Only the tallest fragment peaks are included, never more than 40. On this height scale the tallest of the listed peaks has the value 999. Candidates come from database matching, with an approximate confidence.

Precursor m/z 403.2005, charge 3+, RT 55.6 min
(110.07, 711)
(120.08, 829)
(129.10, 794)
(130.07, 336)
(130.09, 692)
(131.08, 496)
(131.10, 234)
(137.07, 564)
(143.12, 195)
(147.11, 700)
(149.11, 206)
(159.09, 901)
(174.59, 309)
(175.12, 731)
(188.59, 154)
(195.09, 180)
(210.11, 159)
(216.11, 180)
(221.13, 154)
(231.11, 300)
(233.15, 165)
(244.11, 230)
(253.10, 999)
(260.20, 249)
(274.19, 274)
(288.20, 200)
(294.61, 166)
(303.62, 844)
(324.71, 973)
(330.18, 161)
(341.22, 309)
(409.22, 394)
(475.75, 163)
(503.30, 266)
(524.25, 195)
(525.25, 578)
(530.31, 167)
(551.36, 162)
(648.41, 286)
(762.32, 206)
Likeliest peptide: HTHDDVGWLK (prob. 99%)
Modified residues: none; Precursor mass error: +1.2 ppm; Explained intensity: 36%; Backbone bonds with an ion: 6 of 9; Measured neutral mass: 1206.580 Da; Peptide ends: one end was not made by the enzyme; Stretches of unproven order: H1-H3
Marked peaks: y(1) +K (147.11); y(2) +L (260.20); y(4) +GW (503.30); b(3)²⁺ +HTH (188.59); b(5)²⁺ +DD (303.62); b(7) +VG (762.32); y(1)-H2O (129.10); y(1)-NH3 (130.09); b(5)-H2O²⁺ (294.61); imm. H (110.07); imm. W (159.09)

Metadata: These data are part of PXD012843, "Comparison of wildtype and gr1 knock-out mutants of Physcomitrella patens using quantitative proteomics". The sample originates from Physcomitrium patens. Experimental condition: material: protonema; treatment: low light; mixed genotypes: wild type background (plastid roGFP2 sensor line) and gr1 knockout. Digestion enzyme: trypsin. MS instrument: Q Exactive | fragmentation: HCD.